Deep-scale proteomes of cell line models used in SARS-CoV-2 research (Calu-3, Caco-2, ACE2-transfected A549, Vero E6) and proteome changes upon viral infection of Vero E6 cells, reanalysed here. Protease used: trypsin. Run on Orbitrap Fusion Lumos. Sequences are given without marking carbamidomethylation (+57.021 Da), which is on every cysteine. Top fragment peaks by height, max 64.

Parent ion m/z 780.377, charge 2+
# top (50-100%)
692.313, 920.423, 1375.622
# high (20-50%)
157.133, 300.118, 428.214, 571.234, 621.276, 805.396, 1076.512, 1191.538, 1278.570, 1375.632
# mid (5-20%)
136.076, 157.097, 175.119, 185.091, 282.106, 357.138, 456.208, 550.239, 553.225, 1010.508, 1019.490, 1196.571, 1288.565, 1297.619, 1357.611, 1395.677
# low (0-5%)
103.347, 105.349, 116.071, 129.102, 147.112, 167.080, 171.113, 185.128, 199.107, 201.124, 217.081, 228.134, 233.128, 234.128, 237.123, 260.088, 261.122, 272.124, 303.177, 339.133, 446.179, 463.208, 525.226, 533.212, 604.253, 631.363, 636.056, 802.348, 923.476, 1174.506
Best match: AIPSDGVDLAASCGAR, high
Share of listed intensity explained: 78% | Bond coverage: 13 of 15 | Neutral mass: 1558.739 Da | Order not fixed by the main ion series: A1-I2, G14-A15
Fragment matches:
920.423: y9
692.313: y7
805.396: y8
1278.570: y13
1076.512: y11
1191.538: y12
621.276: y6
1375.632: y14
157.133: a2
571.234: internal-PSDGVD
300.118: internal-PSD
357.138: internal-PSDG
550.239: y5
157.097: internal-GV
185.091: internal-PS
456.208: internal-PSDGV
1019.490: y10
175.119: y1
1010.508: b11
1357.611: y14-H2O
282.106: internal-PSD-H2O
463.208: y4
185.128: b2
260.088: internal-SDG
1174.506: y12-NH3
303.177: y3
167.080: internal-PS-H2O
129.102: internal-GV-CO
446.179: y4-NH3
533.212: y5-NH3
272.124: internal-DGV
604.253: y6-NH3